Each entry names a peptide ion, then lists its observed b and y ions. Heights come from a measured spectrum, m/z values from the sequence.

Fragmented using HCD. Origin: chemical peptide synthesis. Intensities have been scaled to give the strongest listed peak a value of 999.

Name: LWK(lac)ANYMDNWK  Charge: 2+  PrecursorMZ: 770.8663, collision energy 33
mz=147.113, RelativeIntensity=148, ann=y(1)
mz=300.171, RelativeIntensity=350, ann=b(2)
mz=333.192, RelativeIntensity=206, ann=y(2)
mz=447.235, RelativeIntensity=362, ann=y(3)
mz=500.287, RelativeIntensity=357, ann=b(3)
mz=562.262, RelativeIntensity=297, ann=y(4)
mz=571.324, RelativeIntensity=76, ann=b(4)
mz=621.285, RelativeIntensity=46, ann=y(9)(2+)
mz=693.302, RelativeIntensity=271, ann=y(5)
mz=714.324, RelativeIntensity=48, ann=y(10)(2+)
mz=856.366, RelativeIntensity=267, ann=y(6)
mz=970.409, RelativeIntensity=465, ann=y(7)
mz=1041.446, RelativeIntensity=999, ann=y(8)
mz=1241.562, RelativeIntensity=579, ann=y(9)

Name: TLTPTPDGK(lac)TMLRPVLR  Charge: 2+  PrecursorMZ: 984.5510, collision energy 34
mz=175.119, RelativeIntensity=450, ann=y(1)
mz=215.139, RelativeIntensity=349, ann=b(2)
mz=288.203, RelativeIntensity=39, ann=y(2)
mz=316.187, RelativeIntensity=98, ann=b(3)
mz=484.324, RelativeIntensity=283, ann=y(4)
mz=621.871, RelativeIntensity=999, ann=y(10)(2+)
mz=727.911, RelativeIntensity=104, ann=y(12)(2+)
mz=826.961, RelativeIntensity=239, ann=y(14)(2+)
mz=877.485, RelativeIntensity=94, ann=y(15)(2+)
mz=1185.714, RelativeIntensity=16, ann=y(9)
mz=1242.735, RelativeIntensity=57, ann=y(10)
mz=1454.815, RelativeIntensity=54, ann=y(12)
mz=1484.778, RelativeIntensity=33, ann=b(13)
mz=1652.915, RelativeIntensity=48, ann=y(14)
mz=1793.983, RelativeIntensity=28, ann=b(16)

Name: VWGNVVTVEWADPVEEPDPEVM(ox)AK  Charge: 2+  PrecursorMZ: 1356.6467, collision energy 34
mz=147.113, RelativeIntensity=58, ann=y(1)
mz=218.150, RelativeIntensity=69, ann=y(2)
mz=286.155, RelativeIntensity=221, ann=b(2)
mz=365.185, RelativeIntensity=192, ann=y(3)
mz=457.219, RelativeIntensity=411, ann=b(4)
mz=464.254, RelativeIntensity=179, ann=y(4)
mz=556.288, RelativeIntensity=326, ann=b(5)
mz=690.349, RelativeIntensity=999, ann=y(6)
mz=902.429, RelativeIntensity=429, ann=y(8)
mz=1031.471, RelativeIntensity=111, ann=y(9)
mz=1160.514, RelativeIntensity=69, ann=y(10)